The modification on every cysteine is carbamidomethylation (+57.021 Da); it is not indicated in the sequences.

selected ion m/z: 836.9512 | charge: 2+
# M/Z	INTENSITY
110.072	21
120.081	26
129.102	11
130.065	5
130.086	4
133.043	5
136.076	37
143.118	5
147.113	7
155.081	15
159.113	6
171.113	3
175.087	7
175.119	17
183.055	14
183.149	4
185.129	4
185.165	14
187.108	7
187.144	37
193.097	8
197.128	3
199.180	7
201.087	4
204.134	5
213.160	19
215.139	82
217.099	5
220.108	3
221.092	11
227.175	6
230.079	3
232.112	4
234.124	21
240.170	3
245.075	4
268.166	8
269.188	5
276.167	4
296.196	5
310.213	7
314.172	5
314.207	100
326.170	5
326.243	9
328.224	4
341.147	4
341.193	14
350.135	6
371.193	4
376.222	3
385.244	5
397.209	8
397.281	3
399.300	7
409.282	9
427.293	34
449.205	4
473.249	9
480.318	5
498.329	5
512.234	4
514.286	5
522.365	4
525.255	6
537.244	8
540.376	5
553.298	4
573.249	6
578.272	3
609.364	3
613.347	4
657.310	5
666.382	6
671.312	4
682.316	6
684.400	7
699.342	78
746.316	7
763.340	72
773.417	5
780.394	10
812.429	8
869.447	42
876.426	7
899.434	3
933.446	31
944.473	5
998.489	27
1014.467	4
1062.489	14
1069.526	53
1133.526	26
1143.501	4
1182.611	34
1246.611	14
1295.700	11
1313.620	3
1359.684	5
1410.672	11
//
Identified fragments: 175.119: y(1)+ +R | 276.167: y(2)+ +T | 537.244: y(4)+ +NM[Oxidation] | 763.340: y(6)+ +PE | 876.426: y(7)+ +I | 933.446: y(8)+ +G | 1062.489: y(9)+ +E | 1133.526: y(10)+ +A | 1246.611: y(11)+ +I | 1359.684: y(12)+ +I | 215.139: b(2)+ +TI | 314.207: b(3)+ +V | 427.293: b(4)+ +I | 540.376: b(5)+ +I | 473.249: y(4)-CH4SO+ | 699.342: y(6)-CH4SO+ | 746.316: y(6)-NH3+ | 812.429: y(7)-CH4SO+ | 869.447: y(8)-CH4SO+ | 998.489: y(9)-CH4SO+ | 1069.526: y(10)-CH4SO+ | 1182.611: y(11)-CH4SO+ | 1295.700: y(12)-CH4SO+ | 197.128: b(2)-H2O+ | 296.196: b(3)-H2O+ | 409.282: b(4)-H2O+ | 522.365: b(5)-H2O+ | 187.144: a(2)+ | 399.300: a(4)+ | 268.166: internal GIP | 314.172: internal IAE | 326.243: internal IVI | 341.147: internal PEN | 371.193: internal IAEG | 397.209: internal EGIP | 397.281: internal VIIA
Interpretation: TIVIIAEGIPENM[Oxidation]TR - 99%
PTMs: oxidation on M13; Theoretical neutral mass: 1671.8866 Da; Precursor error: +0.8 ppm; Backbone bonds with an ion: 11 of 14; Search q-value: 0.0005; Termini: one end was not made by the enzyme

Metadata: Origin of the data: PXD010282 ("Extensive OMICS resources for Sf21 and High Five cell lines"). The study's record names Spodoptera frugiperda and Trichoplusia ni. Sample conditions: strain: Sf21; material: cells; extract: tryptic peptides, high pH reversed-phase prefractionated; method: MaxQuant Andromeda peak list, HCD FTMS. The proteins had been digested by trypsin. Processing: isotope clusters collapsed and converted to charge 1; other peaks left as measured.